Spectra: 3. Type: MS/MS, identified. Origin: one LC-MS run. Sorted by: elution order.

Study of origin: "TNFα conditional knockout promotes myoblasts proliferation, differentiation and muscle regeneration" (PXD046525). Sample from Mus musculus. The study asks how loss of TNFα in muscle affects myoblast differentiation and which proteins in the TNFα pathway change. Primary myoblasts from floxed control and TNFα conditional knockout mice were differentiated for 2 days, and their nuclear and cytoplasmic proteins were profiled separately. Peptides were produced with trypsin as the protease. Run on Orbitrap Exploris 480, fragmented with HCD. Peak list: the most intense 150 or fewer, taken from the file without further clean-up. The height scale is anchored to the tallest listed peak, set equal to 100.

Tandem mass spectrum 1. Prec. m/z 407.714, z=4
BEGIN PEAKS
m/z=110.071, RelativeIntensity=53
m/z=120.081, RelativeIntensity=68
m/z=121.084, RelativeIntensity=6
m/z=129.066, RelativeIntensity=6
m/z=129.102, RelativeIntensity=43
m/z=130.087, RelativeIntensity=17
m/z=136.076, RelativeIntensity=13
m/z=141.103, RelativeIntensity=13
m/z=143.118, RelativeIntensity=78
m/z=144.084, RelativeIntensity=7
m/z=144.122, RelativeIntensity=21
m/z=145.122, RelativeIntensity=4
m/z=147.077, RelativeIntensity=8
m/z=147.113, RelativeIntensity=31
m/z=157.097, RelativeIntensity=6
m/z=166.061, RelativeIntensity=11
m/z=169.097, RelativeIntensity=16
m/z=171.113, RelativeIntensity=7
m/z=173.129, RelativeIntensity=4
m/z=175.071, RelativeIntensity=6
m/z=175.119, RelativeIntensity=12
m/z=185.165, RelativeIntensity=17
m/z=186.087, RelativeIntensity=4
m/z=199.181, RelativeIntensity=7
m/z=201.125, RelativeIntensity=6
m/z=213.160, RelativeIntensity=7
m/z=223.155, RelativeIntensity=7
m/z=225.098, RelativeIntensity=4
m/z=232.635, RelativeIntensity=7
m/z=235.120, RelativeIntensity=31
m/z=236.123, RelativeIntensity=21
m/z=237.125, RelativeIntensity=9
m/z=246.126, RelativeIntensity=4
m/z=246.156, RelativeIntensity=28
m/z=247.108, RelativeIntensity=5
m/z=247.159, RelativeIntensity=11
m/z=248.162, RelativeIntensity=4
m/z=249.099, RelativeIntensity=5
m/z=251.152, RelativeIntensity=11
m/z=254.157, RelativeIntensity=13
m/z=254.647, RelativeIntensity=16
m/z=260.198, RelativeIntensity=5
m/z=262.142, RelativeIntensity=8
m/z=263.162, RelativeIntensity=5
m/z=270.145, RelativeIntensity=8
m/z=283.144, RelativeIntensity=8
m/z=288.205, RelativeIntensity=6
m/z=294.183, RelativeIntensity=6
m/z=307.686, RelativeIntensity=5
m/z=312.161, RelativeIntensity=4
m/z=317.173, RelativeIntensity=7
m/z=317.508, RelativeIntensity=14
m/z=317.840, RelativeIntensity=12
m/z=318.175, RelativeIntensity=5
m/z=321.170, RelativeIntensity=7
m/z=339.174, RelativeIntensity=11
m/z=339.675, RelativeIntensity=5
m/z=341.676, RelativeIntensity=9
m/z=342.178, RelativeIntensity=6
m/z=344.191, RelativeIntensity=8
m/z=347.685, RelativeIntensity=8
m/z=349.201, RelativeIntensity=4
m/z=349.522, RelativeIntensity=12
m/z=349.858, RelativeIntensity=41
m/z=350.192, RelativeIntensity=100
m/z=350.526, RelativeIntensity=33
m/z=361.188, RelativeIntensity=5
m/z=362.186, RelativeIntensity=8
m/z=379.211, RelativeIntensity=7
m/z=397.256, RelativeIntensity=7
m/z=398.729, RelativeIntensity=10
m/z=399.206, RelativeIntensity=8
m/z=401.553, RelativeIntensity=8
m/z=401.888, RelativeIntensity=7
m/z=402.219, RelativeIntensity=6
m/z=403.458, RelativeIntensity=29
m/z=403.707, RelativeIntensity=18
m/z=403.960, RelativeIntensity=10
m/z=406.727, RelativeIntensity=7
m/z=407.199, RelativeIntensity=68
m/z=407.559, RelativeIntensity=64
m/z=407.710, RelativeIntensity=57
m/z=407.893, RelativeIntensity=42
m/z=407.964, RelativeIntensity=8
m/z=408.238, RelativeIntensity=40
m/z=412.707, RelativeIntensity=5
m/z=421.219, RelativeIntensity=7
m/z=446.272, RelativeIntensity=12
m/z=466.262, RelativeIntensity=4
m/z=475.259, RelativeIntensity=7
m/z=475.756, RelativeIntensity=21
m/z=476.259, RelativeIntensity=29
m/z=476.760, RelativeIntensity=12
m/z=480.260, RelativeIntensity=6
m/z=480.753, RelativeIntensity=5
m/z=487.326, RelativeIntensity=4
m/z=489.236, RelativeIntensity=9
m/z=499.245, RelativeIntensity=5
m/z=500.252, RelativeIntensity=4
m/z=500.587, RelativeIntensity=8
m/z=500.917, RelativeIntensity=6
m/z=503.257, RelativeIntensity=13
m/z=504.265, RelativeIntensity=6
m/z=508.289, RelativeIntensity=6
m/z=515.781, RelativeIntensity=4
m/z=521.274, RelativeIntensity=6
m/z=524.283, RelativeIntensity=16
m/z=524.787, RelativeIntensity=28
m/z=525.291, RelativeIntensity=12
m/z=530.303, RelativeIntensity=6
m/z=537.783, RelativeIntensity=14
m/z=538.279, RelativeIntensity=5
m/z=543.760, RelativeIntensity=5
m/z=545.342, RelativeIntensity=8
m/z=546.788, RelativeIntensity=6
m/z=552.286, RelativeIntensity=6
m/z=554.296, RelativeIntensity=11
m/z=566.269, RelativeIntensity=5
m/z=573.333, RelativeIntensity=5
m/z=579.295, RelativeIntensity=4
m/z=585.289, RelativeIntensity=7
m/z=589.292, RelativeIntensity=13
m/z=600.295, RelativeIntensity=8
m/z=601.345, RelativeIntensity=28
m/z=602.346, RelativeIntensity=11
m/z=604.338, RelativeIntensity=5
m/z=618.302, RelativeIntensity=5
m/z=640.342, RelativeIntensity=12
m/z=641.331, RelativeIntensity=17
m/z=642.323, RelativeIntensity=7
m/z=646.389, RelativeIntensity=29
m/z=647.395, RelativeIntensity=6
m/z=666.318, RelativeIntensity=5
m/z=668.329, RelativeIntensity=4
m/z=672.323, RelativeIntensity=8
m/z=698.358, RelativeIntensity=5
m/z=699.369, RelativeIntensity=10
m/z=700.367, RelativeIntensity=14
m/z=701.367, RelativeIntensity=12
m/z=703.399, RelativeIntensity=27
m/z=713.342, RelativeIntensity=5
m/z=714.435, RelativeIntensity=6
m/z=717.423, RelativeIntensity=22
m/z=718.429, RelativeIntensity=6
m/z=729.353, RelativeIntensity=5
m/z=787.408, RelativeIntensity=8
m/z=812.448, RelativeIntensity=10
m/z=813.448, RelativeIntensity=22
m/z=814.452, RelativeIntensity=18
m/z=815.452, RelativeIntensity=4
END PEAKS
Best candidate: KGVSHGQFFDQHLK
Reliability: confident
Share of listed intensity explained: 21%
Observed mass: 1626.827 Da
Peak annotations: 147.113 y1, 260.198 y2, 397.256 y3, 263.162 y4(2+), 640.342 y5, 787.408 y6, 312.161 y7(3+), 672.323 y11(2+), 500.587 y13(3+), 347.685 b7(2+), 421.219 b8(2+), 129.102 y1-H2O, 130.087 y1-NH3, 508.289 y4-NH3, 254.647 y4-NH3(2+), 713.342 y12-NH3(2+), 169.097 b2-NH3, 339.174 b7-NH3(2+), 412.707 b8-NH3(2+), 543.760 b10-NH3(2+), 403.458 p-NH3(4+), 379.211 internal QHL, 110.071 imm. H, 120.081 imm. F, 121.084 imm. F+i, 339.675 b7-NH3(2+)+i, 403.707 p-NH3(4+)+i, 403.960 p-NH3(4+)+2i, 500.917 y13(3+)+i

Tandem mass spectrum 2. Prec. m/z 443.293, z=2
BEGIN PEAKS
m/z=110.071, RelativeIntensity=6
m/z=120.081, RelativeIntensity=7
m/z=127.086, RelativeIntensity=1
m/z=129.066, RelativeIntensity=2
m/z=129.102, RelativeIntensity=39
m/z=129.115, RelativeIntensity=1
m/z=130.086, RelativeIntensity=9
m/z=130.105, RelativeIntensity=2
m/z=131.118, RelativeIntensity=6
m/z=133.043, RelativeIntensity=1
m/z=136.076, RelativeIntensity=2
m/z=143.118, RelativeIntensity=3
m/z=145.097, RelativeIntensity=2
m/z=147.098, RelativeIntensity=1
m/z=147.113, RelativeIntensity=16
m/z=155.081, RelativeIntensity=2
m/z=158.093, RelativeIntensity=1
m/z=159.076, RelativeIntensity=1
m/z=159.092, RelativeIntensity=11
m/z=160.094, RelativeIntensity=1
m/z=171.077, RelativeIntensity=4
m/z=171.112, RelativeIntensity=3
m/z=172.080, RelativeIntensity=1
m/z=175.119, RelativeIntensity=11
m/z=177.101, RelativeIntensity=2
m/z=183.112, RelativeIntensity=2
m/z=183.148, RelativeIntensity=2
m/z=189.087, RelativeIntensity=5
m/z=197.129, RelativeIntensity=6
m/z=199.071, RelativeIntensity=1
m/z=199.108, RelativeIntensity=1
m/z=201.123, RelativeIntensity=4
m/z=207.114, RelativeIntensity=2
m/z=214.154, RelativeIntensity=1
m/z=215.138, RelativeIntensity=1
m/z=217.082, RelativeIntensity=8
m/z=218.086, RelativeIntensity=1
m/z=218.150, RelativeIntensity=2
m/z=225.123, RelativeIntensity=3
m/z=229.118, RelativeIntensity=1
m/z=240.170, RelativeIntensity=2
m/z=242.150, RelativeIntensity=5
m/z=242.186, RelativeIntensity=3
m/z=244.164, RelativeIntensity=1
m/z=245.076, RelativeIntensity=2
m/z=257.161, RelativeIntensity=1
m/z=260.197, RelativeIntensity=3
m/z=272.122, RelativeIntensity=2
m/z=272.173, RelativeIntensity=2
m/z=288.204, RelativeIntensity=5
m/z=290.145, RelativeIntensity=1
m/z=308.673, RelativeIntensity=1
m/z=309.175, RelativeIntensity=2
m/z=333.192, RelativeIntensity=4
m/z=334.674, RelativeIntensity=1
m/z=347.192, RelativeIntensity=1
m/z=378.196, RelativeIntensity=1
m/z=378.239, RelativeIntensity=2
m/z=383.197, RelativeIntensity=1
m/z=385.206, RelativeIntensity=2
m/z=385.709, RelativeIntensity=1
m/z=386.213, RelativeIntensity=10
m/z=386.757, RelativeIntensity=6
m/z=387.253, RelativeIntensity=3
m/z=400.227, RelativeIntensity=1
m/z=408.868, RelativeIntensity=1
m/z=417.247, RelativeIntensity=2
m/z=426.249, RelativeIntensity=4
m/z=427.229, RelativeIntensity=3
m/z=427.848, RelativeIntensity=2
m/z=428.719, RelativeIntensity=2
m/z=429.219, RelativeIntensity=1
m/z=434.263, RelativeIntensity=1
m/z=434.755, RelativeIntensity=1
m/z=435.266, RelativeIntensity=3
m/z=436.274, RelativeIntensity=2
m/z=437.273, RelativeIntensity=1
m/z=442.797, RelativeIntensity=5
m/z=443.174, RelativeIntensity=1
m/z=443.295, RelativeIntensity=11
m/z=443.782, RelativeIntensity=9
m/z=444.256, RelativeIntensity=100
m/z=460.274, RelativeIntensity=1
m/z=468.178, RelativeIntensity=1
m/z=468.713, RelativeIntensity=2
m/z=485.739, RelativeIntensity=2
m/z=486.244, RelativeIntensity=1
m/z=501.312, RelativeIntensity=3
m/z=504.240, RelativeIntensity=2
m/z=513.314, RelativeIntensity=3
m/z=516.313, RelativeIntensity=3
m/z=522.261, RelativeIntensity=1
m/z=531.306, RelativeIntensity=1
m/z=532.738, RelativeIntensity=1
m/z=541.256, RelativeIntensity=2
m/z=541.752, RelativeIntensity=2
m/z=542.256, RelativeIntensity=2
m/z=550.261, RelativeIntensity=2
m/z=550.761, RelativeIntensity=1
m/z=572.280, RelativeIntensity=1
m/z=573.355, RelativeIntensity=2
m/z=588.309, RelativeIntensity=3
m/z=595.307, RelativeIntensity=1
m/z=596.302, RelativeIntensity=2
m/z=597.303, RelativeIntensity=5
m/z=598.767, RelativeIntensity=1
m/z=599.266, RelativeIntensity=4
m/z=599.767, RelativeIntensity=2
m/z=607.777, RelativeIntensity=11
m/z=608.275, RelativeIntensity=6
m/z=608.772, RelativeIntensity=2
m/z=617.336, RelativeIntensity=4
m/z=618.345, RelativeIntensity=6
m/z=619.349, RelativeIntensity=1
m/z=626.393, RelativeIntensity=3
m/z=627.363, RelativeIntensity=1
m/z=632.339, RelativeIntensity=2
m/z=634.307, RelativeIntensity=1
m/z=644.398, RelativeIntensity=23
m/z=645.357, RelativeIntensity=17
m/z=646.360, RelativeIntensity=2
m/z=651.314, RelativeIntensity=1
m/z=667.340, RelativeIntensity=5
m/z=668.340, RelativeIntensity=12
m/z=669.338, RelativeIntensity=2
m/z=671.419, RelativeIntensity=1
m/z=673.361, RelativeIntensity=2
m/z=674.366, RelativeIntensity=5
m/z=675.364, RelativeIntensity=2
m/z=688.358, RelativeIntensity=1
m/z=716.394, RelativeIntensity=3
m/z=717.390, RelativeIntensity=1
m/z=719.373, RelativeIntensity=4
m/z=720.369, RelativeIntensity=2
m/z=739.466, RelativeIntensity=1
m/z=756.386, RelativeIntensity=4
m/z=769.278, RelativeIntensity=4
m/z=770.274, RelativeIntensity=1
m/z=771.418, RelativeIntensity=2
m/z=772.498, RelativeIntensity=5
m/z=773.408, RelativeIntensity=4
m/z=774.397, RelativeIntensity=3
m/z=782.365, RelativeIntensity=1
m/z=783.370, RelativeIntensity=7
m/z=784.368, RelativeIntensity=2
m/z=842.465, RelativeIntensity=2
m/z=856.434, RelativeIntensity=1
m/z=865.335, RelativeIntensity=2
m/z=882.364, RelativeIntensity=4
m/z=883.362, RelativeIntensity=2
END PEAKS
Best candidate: LKAEALLK
Reliability: probable
Share of listed intensity explained: 21%
Observed mass: 884.571 Da
Peak annotations: 147.113 y1, 260.197 y2, 573.355 y5, 644.398 y6, 772.498 y7, 386.757 y7(2+), 242.186 b2, 626.393 b6, 739.466 b7, 129.102 y1-H2O, 130.086 y1-NH3, 627.363 y6-NH3, 378.239 y7-NH3(2+), 443.295 p(2+), 130.105 y1-H2O+i

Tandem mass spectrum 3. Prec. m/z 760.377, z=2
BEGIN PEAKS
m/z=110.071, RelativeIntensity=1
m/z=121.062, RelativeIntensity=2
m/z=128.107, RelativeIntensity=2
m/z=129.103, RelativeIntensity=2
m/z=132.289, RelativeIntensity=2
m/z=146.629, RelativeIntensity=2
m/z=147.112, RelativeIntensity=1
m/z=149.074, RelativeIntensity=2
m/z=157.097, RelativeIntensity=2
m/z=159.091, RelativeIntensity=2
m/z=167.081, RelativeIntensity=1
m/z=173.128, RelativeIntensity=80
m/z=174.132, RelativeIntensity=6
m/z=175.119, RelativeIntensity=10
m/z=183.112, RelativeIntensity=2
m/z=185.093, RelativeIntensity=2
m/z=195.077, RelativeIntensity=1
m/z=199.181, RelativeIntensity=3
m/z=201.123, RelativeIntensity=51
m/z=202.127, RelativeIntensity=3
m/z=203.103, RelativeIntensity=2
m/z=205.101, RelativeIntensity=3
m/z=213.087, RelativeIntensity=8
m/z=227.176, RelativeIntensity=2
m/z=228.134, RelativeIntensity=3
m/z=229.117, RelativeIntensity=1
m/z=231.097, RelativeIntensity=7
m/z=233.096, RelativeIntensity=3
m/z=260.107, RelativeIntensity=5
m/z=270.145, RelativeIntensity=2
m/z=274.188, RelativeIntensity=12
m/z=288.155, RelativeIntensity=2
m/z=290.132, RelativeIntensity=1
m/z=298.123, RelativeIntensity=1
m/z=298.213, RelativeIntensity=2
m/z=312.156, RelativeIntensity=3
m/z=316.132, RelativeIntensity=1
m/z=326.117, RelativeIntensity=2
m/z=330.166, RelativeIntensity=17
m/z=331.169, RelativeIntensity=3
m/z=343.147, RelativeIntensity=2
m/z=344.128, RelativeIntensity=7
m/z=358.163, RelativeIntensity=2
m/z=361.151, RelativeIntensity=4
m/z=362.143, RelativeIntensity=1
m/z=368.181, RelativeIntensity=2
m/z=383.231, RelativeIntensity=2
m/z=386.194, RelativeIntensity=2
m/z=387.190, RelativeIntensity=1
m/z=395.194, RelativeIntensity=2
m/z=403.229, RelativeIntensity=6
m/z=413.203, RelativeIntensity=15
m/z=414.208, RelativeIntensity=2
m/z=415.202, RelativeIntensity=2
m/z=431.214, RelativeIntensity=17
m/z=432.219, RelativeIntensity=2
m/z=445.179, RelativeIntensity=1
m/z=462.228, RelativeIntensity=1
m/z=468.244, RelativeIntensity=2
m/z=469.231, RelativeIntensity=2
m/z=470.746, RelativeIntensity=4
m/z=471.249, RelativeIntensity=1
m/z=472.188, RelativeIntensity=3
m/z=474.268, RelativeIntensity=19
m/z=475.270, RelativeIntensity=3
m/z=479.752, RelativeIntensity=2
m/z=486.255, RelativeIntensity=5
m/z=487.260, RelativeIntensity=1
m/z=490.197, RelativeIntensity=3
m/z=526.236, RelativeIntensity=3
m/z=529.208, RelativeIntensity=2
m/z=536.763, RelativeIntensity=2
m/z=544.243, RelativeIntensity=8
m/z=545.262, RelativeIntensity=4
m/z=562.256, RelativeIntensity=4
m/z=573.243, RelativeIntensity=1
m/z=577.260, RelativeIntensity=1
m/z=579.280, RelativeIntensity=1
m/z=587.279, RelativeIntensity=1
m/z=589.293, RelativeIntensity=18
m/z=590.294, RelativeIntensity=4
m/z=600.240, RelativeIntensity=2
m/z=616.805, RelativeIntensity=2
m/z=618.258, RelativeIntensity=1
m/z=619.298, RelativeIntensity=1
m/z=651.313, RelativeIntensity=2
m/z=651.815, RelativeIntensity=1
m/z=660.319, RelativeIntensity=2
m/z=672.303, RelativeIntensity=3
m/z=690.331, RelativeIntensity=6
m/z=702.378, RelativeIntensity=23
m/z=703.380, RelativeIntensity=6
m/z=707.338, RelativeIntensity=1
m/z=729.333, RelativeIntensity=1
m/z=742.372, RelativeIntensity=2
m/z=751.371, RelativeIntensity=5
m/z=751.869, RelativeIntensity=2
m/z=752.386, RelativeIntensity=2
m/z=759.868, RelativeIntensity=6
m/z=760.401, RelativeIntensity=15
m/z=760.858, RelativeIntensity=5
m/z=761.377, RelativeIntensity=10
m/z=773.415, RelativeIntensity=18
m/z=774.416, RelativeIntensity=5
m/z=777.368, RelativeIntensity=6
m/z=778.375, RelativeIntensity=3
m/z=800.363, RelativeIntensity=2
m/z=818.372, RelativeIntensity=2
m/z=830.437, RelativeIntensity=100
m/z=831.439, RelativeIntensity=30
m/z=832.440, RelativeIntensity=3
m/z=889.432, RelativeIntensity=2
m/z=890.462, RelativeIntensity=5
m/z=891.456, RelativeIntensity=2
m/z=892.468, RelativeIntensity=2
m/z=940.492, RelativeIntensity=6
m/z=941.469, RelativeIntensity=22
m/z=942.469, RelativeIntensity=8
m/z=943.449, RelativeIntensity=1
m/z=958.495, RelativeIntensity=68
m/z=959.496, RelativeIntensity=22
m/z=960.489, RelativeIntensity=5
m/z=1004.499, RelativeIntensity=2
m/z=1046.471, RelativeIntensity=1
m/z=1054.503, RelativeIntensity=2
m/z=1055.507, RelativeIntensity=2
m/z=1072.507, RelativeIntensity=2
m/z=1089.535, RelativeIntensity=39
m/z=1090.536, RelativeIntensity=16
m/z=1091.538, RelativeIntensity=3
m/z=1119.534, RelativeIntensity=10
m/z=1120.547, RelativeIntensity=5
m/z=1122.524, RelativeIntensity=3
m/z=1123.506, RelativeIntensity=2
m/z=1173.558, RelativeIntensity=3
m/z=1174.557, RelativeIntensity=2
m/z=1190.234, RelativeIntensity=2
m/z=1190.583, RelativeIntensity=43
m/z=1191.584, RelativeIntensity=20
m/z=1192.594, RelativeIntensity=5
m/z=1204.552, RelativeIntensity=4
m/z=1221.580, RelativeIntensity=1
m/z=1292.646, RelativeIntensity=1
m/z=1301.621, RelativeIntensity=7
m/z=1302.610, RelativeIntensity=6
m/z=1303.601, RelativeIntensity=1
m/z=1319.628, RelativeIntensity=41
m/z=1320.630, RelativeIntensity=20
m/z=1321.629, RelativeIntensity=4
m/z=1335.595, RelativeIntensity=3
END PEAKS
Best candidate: TVETMQGALDAEVR
Reliability: confident
Share of listed intensity explained: 79%
Observed mass: 1518.739 Da
Peak annotations: 175.119 y1, 274.188 y2, 403.229 y3, 474.268 y4, 589.293 y5, 702.378 y6, 773.415 y7, 830.437 y8, 958.495 y9, 479.752 y9(2+), 1089.535 y10, 1190.583 y11, 1319.628 y12, 660.319 y12(2+), 201.123 b2, 330.166 b3, 431.214 b4, 562.256 b5, 818.372 b8, 940.492 y9-H2O, 941.469 y9-NH3, 470.746 y9-H2O(2+), 1072.507 y10-NH3, 536.763 y10-NH3(2+), 1173.558 y11-NH3, 587.279 y11-NH3(2+), 1301.621 y12-H2O, 651.313 y12-H2O(2+), 183.112 b2-H2O, 312.156 b3-H2O, 413.203 b4-H2O, 544.243 b5-H2O, 672.303 b6-H2O, 800.363 b8-H2O, 173.128 a2, 751.371 p-H2O(2+), 203.103 internal ET-CO, 205.101 internal TM-CO, 213.087 internal ET-H2O, 229.117 internal VE, 231.097 internal ET, 233.096 internal TM, 260.107 internal MQ, 490.197 internal ETMQ, 174.132 a2+i, 202.127 b2+i, 331.169 b3+i, 414.208 b4-H2O+i, 432.219 b4+i, 471.249 y9-H2O(2+)+i, 475.270 y4+i, 590.294 y5+i, 651.815 y12-H2O(2+)+i, 703.380 y6+i, 751.869 p-H2O(2+)+i, 774.416 y7+i, 831.439 y8+i, 832.440 y8+2i, 942.469 y9-NH3+i, 959.496 y9+i, 1090.536 y10+i, 1091.538 y10+2i, 1174.557 y11-NH3+i, 1191.584 y11+i, 1192.594 y11+2i, 1320.630 y12+i, 1321.629 y12+2i
Probably co-isolated: WMDEAQALDTADR, 2+, precursor 761.34. Ions: 462.228 y4, 577.260 y5, 761.377 y7, 889.432 y8, 1204.552 y11